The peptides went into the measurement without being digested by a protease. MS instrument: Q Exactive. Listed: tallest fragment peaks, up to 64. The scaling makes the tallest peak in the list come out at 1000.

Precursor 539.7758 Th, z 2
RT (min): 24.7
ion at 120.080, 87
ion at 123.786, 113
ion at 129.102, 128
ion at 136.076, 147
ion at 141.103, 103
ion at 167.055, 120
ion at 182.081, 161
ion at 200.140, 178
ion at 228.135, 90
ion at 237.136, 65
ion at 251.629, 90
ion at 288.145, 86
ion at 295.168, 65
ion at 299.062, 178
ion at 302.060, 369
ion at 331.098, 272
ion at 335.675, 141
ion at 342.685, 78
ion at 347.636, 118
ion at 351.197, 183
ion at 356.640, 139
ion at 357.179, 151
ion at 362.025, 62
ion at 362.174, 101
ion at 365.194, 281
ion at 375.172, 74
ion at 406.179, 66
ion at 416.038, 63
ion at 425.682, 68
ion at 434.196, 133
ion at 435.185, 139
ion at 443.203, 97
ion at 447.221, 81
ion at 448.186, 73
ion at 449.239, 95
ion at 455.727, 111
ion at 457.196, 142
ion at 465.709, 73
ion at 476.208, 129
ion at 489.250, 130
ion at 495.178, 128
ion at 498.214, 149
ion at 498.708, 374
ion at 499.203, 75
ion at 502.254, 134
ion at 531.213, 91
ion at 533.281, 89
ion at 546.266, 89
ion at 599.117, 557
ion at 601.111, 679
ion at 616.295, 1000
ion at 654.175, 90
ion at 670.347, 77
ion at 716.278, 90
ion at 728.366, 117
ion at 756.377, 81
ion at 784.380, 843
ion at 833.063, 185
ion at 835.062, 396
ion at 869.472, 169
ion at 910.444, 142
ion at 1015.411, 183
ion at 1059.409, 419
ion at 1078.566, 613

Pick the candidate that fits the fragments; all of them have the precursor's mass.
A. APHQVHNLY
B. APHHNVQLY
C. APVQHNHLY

Answer A: APHQVHNLY.

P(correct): 99%
Peak assignments: {"182.081": "y1", "295.168": "y2", "546.266": "y4", "910.444": "y7", "455.727": "y7^2+", "533.281": "b5", "670.347": "b6", "335.675": "b6^2+", "784.380": "b7", "449.239": "b8^2+", "756.377": "y6-NH3", "447.221": "y7-NH3^2+", "288.145": "b3-H2O", "141.103": "a2", "136.076": "imm(Y)"}